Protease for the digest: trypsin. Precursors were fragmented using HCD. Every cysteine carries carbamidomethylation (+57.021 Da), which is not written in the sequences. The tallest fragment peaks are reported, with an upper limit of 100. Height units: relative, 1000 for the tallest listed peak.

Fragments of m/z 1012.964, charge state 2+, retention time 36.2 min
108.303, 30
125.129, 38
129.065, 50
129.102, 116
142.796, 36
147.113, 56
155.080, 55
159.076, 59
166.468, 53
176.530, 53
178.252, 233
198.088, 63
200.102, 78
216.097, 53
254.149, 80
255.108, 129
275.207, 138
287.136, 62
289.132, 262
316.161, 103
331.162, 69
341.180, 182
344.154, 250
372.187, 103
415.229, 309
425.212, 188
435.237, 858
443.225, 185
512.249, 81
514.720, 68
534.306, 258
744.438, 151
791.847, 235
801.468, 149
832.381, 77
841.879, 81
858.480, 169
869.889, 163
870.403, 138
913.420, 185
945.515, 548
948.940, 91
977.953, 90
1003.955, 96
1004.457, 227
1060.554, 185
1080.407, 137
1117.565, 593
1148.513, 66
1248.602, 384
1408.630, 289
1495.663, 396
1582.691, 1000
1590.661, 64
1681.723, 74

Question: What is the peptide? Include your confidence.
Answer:
1) AGASGVSSCMGDSGGPLVCKK, 0.99

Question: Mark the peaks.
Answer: 1582.691 [y15], 435.237 [y3], 1117.565 [y11], 945.515 [y9], 1495.663 [y14], 1248.602 [y12], 415.229 [a6], 1408.630 [y13], 289.132 [CK internal], 534.306 [y4], 344.154 [b5], 791.847 [y15^2], 1004.457 [prec-NH3^2], 425.212 [b6-H2O], 913.420 [y18^2], 1060.554 [y10], 443.225 [b6], 858.480 [y8], 869.889 [y17^2], 744.438 [y6], 801.468 [y7], 275.207 [y2], 1080.407 [b12], 129.102 [y1-H2O], 316.161 [a5], 1003.955 [prec-H2O^2], 948.940 [y19^2], 512.249 [b7-H2O], 200.102 [b3], 832.381 [y16-H2O^2], 331.162 [SGVS internal], 1590.661 [b18], 198.088 [GAS-H2O internal], 287.136 [b4], 159.076 [AS internal], 147.113 [y1], 155.080 [GP internal], 216.097 [GAS internal], 129.065 [b2]

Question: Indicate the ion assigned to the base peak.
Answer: Assignment for m/z 1582.691: y15, i.e. the last 15 residues (SSCMGDSGGPLVCKK), charge 1+.

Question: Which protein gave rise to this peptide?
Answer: Chymotrypsinogen A (P00766, Bos taurus), residues 183 to 203; it is shared, with other genes numbering 1.

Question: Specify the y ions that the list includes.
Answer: y1, y2, y3, y4, y6, y7, y8, y9, y10, y11, y12, y13, y14, y15, y17, y18 and y19.

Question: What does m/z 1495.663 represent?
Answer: The ion at m/z 1495.663 is y14, corresponding to the last 14 residues (SCMGDSGGPLVCKK), charge 1+.